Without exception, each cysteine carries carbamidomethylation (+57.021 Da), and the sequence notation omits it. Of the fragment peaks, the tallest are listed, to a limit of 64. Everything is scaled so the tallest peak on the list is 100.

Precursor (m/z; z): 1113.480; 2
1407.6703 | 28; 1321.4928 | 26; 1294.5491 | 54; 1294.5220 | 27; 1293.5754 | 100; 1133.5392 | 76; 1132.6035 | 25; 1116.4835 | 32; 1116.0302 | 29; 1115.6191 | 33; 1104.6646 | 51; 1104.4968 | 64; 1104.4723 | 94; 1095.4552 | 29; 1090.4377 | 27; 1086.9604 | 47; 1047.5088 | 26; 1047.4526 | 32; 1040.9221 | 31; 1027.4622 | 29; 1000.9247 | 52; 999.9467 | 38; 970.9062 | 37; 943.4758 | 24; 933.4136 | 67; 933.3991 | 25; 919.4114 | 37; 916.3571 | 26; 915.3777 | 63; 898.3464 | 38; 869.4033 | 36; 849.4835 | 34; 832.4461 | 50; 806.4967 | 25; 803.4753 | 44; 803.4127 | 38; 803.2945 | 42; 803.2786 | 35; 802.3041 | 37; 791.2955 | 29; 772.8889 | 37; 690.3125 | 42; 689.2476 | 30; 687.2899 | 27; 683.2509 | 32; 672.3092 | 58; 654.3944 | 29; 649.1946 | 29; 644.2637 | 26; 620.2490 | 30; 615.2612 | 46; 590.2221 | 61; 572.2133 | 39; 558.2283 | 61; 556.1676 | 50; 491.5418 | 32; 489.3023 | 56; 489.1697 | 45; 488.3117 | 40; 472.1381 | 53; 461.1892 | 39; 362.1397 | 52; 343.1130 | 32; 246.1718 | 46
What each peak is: 343.1130 = b3-NH3 | 362.1397 = int(MET) | 461.1892 = int(ETET) | 488.3117 = y4 | 489.1697 = b4 | 572.2133 = b5-H2O | 590.2221 = b5 | 802.3041 = b7-H2O | 803.2945 = b7-NH3 | 869.4033 = y15 2+ | 915.3777 = b8-H2O | 916.3571 = b8-NH3 | 933.3991 = b8 | 1047.4526 = y18-H2O 2+ | 1104.4723 = precursor-H2O 2+ | 1133.5392 = y10 | 1293.5754 = y11
Hits:
1. NNMETETLCSDEDAQELVK - 0.90
Monoisotopic mass: 2224.9464 Da; Share of listed intensity explained: 32%; Cleavages seen: 5 of 18; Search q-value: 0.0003; Protein's organism: Homo sapiens

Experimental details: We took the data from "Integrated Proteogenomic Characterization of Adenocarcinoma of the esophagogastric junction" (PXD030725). Taxon: Homo sapiens. Proteomic and phosphoproteomic profiling of esophagogastric junction adenocarcinoma tumors and paired normal adjacent tissues from patients. The design supports tumor versus normal adjacent tissue comparisons and comparison of proteomic subtypes among tumors. Sample conditions: material: esophagogastric junction tissue. The digesting enzyme was trypsin. The mass spectrometer used for acquisition was autoflex.